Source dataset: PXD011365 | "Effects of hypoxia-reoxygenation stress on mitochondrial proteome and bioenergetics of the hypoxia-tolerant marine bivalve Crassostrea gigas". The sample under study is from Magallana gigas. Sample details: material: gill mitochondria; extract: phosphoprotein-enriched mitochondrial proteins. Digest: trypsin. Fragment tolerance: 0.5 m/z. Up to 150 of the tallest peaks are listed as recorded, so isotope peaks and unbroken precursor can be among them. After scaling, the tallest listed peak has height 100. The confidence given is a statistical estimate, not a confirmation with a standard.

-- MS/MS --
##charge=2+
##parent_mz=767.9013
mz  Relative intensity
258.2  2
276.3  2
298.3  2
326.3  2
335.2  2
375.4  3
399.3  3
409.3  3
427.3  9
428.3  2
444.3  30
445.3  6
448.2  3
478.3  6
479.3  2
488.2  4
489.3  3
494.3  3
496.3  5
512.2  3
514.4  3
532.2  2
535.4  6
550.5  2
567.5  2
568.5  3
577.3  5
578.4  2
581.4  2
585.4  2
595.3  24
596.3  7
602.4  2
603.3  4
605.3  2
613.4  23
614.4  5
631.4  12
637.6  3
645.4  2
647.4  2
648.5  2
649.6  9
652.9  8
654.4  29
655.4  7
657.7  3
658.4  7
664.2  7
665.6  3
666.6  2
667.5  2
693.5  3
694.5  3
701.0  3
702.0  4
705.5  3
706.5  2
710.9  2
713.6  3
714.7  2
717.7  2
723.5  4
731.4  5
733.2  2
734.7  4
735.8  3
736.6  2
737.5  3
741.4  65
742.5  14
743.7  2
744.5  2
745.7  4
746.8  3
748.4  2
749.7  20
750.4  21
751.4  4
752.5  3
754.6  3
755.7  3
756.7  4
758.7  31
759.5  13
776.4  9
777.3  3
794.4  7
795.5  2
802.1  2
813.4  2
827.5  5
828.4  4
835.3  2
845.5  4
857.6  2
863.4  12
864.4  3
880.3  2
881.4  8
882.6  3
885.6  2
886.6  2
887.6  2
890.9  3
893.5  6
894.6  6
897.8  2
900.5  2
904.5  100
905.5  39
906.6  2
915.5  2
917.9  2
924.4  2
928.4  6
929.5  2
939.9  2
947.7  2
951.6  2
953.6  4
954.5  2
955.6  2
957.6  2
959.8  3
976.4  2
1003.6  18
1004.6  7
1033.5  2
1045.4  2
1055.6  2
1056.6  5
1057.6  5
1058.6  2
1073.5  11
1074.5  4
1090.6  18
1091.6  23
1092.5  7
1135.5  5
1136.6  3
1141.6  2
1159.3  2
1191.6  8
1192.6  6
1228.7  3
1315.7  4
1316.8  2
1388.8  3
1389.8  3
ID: ETLTSVYSPLPAEK - 0.99
Elemental formula: C69H111N15O24
Theoretical neutral mass: 1533.7926 Da
Precursor error: -3.0 ppm
Cleavages seen: 9 of 13
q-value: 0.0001
Fragment matches:
* 276.3 = y2 +EK
* 444.3 = y4 +PA
* 654.4 = y6 +PL
* 741.4 = y7 +S
* 904.5 = y8 +Y
* 1003.6 = y9 +V
* 1090.6 = y10 +S
* 1191.6 = y11 +T
* 652.9 = y12^2 +L
* 532.2 = b5
* 631.4 = b6 +V
* 794.4 = b7 +Y
* 881.4 = b8 +S
* 1091.6 = b10 +PL
* 723.5 = y7-H2O
* 613.4 = b6-H2O
* 776.4 = b7-H2O
* 863.4 = b8-H2O
* 603.3 = a6
* 427.3 = b4-H2O or y4-NH3
* 1073.5 = b10-H2O or y10-NH3
* 758.7 = prec-H2O^2
* 614.4 = b6-H2O M+1
* 655.4 = y6 M+1
* 742.5 = y7 M+1
* 777.3 = b7-H2O M+1
* 795.5 = b7 M+1
* 864.4 = b8-H2O M+1
* 905.5 = y8 M+1
* 1004.6 = y9 M+1
* 1092.5 = b10 M+1
* 1192.6 = y11 M+1